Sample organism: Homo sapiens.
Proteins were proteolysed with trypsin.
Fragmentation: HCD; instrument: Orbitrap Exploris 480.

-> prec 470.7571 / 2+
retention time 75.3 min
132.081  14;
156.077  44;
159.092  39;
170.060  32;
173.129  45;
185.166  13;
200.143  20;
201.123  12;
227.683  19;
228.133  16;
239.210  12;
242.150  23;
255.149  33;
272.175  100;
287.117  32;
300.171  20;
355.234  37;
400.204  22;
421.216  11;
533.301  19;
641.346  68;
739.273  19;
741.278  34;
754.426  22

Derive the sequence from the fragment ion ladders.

The precursor ion (m/z 470.7571, charge 2+) has a neutral mass of 939.500 Da.

For the y series, read from the C-terminus and start from water plus a proton (19.018):
y1 156.077: +137.059 = H
y2 287.117: +131.040 = M
y3 400.204: +113.087 = L/I
y5 641.346: +241.142 = a gap that may be L/I + Q (this step gives no order)
y6 754.426: +113.080 = L/I
MH+ - last y ion: 186.08 = W

These singly charged ions give only part of the sequence: WL[gap 241.142]LMH. Read L as L or I.

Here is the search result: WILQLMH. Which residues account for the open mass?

LQ accounts for the 241.142 gap (calc. 241.143).
The whole peptide comes to 939.500 Da, against 939.500 measured.

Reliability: very high
Peak identities: y1 at 156.077 | y2 at 287.117 | y3 at 400.204 | y5 at 641.346 | y6 at 754.426 | b2 at 300.171 | a2 at 272.175 | internal LQ at 242.150 | internal ILQ at 355.234 | immonium W at 159.092